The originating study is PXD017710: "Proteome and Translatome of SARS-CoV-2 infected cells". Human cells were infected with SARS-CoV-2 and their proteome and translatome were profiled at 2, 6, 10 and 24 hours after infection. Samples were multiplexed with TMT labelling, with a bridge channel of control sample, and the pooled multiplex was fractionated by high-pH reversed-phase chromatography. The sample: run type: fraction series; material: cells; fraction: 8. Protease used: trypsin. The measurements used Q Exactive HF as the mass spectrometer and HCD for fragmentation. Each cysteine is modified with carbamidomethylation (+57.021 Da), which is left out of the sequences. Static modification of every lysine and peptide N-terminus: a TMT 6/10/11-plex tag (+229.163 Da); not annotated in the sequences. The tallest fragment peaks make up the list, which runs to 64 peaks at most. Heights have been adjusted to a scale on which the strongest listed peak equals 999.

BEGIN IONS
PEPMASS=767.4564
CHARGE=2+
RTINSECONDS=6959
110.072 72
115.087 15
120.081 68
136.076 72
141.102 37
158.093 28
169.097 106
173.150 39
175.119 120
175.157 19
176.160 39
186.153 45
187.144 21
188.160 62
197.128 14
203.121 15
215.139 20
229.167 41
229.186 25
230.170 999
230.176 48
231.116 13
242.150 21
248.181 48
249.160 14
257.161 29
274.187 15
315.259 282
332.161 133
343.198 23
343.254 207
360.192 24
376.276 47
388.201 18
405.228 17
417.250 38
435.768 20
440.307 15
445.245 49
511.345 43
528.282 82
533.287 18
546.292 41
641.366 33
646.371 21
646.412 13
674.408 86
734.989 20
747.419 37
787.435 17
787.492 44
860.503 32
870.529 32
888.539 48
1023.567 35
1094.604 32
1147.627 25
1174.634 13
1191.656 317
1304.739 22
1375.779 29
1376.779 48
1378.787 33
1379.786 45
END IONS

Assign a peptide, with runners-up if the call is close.
* LPAYLTIQMVR (very strong)

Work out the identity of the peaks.
intact tag at 230.170 | y10 at 1191.656 | a1 at 315.259 | b1 at 343.254 | PAY internal at 332.161 | y1 at 175.119 | b4 at 674.408 | imm(Y) at 136.076 | PAYL internal at 445.245 | b6 at 888.539 | b5 at 787.492 | b3 at 511.345 | PAYLT internal at 546.292 | y6 at 747.419 | y8 at 1023.567 | y9 at 1094.604 | b6-H2O at 870.529 | y7 at 860.503 | y2-NH3 at 257.161 | y1-NH3 at 158.093 | TIQ internal at 343.198 | y5 at 646.371 | y3-NH3 at 388.201 | y4 at 533.287 | y3 at 405.228 | y2 at 274.187 | b2 at 440.307 | y10-NH3 at 1174.634 | a4 at 646.412

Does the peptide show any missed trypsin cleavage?
No site was missed.

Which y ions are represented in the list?
y1, y2, y3, y4, y5, y6, y7, y8, y9 and y10.

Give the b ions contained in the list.
b1, b2, b3, b4, b5 and b6.